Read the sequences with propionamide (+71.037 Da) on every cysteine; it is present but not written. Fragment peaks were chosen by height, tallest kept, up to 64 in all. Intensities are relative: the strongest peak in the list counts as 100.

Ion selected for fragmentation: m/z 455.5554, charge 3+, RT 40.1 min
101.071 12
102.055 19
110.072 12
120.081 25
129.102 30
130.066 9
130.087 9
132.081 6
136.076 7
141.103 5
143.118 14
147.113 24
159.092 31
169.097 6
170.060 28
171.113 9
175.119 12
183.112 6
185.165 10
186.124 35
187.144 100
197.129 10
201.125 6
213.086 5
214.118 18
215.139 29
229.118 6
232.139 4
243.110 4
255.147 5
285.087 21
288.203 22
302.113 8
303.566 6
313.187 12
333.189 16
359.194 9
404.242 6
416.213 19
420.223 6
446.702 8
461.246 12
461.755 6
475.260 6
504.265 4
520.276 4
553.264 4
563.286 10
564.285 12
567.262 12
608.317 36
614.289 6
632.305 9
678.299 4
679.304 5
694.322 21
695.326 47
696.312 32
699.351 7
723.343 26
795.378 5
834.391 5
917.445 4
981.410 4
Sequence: NVVAGEVEM[+15.9949]SWK
Conf.: 0.99
Monoisotopic mass: 1363.6442 Da
Error: +0.1 ppm
Intensity explained: 29%
Backbone bonds with an ion: 8 of 11
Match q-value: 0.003
Organism: Bos taurus
Measured neutral mass: 1363.644 Da
Order not shown by the fragments: N1-V2, A4-E6
Annotated peaks:
- 147.113: y1
- 333.189: y2
- 420.223: y3
- 567.262: y4
- 696.312: y5
- 795.378: y6
- 214.118: b2
- 313.187: b3
- 129.102: y1-H2O
- 130.087: y1-NH3
- 632.305: y5-CH4SO
- 678.299: y5-H2O
- 553.264: b6-NH3
- 186.124: a2
- 102.055: Imm-E
- 159.092: Imm-W

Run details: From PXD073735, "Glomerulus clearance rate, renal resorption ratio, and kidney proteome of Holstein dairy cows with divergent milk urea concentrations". Origin (species): Bos taurus. Recorded for this sample: strain: German Holstein; material: kidney cortex and medulla; medium: total mixed ration, 15% crude protein. Enzymatic digestion was performed using trypsin. Tandem mass spectra were obtained on Q Exactive HF.